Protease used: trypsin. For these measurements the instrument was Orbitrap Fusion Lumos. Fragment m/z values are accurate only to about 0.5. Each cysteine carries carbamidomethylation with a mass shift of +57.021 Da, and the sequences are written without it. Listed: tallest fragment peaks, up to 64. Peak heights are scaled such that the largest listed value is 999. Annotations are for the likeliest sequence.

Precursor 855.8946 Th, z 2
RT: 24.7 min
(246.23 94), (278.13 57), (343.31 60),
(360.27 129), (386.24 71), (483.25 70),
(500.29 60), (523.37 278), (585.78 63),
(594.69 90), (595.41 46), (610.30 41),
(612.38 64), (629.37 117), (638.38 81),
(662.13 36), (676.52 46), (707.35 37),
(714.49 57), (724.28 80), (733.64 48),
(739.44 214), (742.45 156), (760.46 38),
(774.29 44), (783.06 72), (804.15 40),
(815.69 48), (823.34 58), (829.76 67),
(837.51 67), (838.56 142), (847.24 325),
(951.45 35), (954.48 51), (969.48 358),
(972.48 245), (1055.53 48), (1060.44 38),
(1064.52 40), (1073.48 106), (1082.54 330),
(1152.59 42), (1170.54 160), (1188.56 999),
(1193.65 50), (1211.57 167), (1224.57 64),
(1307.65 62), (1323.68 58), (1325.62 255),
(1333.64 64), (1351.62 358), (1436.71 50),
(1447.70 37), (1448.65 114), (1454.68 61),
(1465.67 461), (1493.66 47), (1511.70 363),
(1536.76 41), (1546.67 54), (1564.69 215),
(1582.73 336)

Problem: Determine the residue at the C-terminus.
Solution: K = lysine.

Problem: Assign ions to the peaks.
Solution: y2 (246.23), y3 (360.27), y4 (523.37), y5 (638.38), y6 (739.44), y8 (969.48), y9 (1082.54), y10 (1211.57), y11 (1325.62), y12 (1454.68), y13 (1511.70), y14 (1582.73), b4 (386.24), b5 (500.29), b6 (629.37), b7 (742.45), b9 (972.48), b10 (1073.48), b11 (1188.56), b11++ (594.69), b12 (1351.62), b13 (1465.67), b14 (1564.69), y3-NH3 (343.31), y7-NH3 (837.51), y8-H2O (951.45), y9-H2O (1064.52), y10-H2O (1193.65), y11-H2O (1307.65), y12-H2O (1436.71), y13-H2O (1493.66), b5-NH3 (483.25), b6-NH3 (612.38), b9-H2O (954.48), b10-H2O (1055.53), b11-H2O (1170.54), b12-H2O (1333.64), b13-H2O (1447.70), b13-NH3 (1448.65), b14-H2O (1546.67), a7 (714.49), a12 (1323.68), a14 (1536.76), b7-H2O or b13-H2O++ (724.28), precursor-H2O++ (847.24)

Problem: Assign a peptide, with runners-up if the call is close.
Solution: KAGENELDDTDYNVK
Confidence: confident, 99%

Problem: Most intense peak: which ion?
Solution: The ion observed at m/z 1188.56 is b11. It represents the first 11 residues (KAGENELDDTD), charge 1+.

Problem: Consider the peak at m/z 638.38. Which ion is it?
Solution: The annotation at m/z 638.38 is y5, which stands for the last 5 residues (DYNVK), charge 1+.

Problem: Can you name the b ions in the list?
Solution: b4, b5, b6, b7, b9, b10, b11, b12, b13 and b14.